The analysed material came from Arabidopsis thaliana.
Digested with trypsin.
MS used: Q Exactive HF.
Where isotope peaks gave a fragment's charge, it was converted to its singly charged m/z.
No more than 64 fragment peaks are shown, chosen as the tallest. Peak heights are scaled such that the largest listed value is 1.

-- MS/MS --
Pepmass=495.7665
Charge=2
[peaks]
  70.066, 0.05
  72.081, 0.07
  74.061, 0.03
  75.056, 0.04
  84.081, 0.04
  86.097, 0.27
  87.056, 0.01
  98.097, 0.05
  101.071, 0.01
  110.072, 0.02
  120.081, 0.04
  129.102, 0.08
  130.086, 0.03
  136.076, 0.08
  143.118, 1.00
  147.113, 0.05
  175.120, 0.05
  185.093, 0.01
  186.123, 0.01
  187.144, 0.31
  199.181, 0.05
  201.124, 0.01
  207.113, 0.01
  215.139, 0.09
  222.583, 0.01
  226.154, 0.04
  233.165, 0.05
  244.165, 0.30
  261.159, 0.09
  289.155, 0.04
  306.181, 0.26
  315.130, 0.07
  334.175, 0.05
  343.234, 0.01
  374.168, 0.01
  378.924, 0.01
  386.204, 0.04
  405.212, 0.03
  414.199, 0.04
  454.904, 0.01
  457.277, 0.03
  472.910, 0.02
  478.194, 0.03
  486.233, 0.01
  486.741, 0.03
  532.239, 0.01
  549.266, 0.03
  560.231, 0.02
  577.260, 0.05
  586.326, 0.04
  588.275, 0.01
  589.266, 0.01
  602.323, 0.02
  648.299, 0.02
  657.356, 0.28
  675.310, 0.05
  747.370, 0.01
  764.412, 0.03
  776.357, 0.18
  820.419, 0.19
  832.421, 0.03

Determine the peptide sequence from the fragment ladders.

Precursor m/z 495.7665, charge 2+, neutral mass 989.518 Da.

y ions, from the C-terminus, starting at water plus a proton (19.018):
y1 147.113: +128.095 = K
y2 244.165: +97.052 = P
y3 343.234: +99.069 = V
y4 457.277: +114.043 = N
y6 657.356: +200.079 = tentatively A + E, order unknown
y7 820.419: +163.063 = Y
Delta mass, final y ion to intact peptide (MH+): 170.11 = L/I with the terminal +57.02

b ladder (N-terminus first), start = proton (1.007):
b2 334.175: +333.168 = tentatively F + W, order unknown
b3 405.212: +71.037 = A
b5 648.299: +243.087 = tentatively D + Q, or E + N, or G + W, order unknown
b6 747.370: +99.071 = V
The whole peptide (MH+ - H2O) lies 225.15 above the last b ion, matching tentatively K + P, order unknown

The complement of y 457.277 lies 129.04 from b 405.212: E

With a calculated mass of 989.518 Da, [Carbamidomethyl]-IYAENVPK is the matched peptide. Note that the steps do not separate L from I.

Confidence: good
Identified fragments: y1 at 147.113; y2 at 244.165; y3 at 343.234; y4 at 457.277; y6 at 657.356; y7 at 820.419; b2 at 334.175; b3 at 405.212; b5 at 648.299; b6 at 747.370; y1-H2O at 129.102; y1-NH3 at 130.086; y2-H2O at 226.154; a1 at 143.118; a2 at 306.181; internal AEN at 315.130; internal AENV at 414.199; internal YAEN at 478.194; immonium P at 70.066; immonium V at 72.081; immonium K-NH3 at 84.081; immonium L/I at 86.097; immonium N at 87.056; immonium Y at 136.076